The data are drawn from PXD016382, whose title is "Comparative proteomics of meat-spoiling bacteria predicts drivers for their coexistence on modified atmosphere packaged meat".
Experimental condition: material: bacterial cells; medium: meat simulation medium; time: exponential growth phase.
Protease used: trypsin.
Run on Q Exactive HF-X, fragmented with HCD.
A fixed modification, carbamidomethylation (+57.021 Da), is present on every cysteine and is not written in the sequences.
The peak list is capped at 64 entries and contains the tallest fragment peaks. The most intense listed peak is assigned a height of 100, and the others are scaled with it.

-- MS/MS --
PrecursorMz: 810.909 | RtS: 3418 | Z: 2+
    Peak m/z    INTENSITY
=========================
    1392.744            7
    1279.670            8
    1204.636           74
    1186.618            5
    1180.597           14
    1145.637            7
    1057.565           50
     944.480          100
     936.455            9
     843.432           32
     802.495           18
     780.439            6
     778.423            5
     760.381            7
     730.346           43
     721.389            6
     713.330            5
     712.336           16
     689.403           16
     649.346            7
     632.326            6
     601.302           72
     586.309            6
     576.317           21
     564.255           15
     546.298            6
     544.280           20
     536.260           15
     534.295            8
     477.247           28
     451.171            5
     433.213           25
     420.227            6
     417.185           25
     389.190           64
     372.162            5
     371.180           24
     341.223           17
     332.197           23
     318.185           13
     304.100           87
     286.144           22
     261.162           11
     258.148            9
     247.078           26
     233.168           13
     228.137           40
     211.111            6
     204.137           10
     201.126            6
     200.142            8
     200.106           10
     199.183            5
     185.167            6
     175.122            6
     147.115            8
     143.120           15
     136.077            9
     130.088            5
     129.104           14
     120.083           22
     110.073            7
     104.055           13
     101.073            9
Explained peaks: 147.115 is y1 +K, 204.137 is y2 +G, 332.197 is y4 +GA, 544.280 is y6 +PD, 601.302 is y7 +G, 730.346 is y8 +E, 843.432 is y9 +I, 944.480 is y10 +T, 1057.565 is y11 +I, 1204.636 is y12 +F, 247.078 is b2 +MD, 304.100 is b3 +G, 417.185 is b4 +I, 564.255 is b5 +F, 129.104 is y1-H2O, 130.088 is y1-NH3, 258.148 is y3-NH3, 712.336 is y8-H2O, 1186.618 is y12-H2O, 760.381 is b7-H2O, 389.190 is a4, 536.260 is a5, 233.168 is internal-IF-CO, 261.162 is internal-IF, 286.144 is internal-DGI, 318.185 is internal-GIF, 433.213 is internal-DGIF, 104.055 is imm(M), 120.083 is imm(F)
Candidate sequences:
1. MDGIFITIEGPDGAGK, 0.99
PTMs: none | Theoretical neutral mass: 1619.7865 Da | Backbone bonds with an ion: 12 of 15 | Organism: Carnobacterium maltaromaticum | Observed mass: 1619.803 Da | Residues whose order the peaks leave open: M1-D2, P11-D12, G13-A14